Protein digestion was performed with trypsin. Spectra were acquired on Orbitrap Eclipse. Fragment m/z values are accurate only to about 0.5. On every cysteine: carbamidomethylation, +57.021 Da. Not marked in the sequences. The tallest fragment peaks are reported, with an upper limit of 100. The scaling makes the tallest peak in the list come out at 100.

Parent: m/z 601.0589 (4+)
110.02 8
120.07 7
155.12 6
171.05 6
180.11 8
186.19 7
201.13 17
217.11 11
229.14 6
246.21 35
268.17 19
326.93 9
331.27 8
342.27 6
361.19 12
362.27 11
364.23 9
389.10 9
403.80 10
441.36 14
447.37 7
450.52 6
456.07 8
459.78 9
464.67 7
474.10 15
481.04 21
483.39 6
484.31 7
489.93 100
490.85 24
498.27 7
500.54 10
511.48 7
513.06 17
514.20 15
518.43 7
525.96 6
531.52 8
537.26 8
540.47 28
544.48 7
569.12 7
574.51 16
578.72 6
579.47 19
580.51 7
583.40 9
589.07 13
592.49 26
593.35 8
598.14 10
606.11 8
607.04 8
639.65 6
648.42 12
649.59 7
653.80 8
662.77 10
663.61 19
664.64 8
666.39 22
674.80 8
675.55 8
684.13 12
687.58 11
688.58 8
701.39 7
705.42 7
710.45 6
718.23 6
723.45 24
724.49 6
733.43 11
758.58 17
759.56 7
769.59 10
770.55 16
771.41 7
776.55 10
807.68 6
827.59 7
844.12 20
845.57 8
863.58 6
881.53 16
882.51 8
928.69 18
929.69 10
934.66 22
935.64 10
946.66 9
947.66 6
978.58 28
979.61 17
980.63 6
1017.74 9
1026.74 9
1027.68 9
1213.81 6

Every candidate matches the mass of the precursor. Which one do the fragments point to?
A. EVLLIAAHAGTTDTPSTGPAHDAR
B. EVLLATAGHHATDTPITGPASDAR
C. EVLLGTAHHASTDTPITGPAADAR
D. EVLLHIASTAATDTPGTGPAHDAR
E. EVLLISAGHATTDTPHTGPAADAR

D, sequence EVLLHIASTAATDTPGTGPAHDAR. The counts of b and y ions that match are 19 for A, 8 for B, 12 for C, 28 for D and 13 for E.

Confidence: 99%
What each peak is:
201.13  a2
246.21  y2
342.27  b3
361.19  y3
389.10  b7²⁺
441.36  y9²⁺
489.93  y10²⁺
498.27  y4
518.43  b10²⁺
540.47  y11²⁺
574.51  b5-H2O
592.49  b5
593.35  b5 isotope
648.42  y13²⁺ or y6-H2O
666.39  y6
684.13  y14²⁺
687.58  b6-H2O or y21³⁺
710.45  y15-H2O²⁺
723.45  y7
724.49  y7 isotope
758.58  b7-H2O
759.56  b7-H2O isotope
776.55  b7
845.57  b8-H2O
863.58  b8
881.53  y9
882.51  y9 isotope
946.66  b9-H2O
947.66  b9-H2O isotope
978.58  y10
979.61  y10 isotope
1017.74  b10-H2O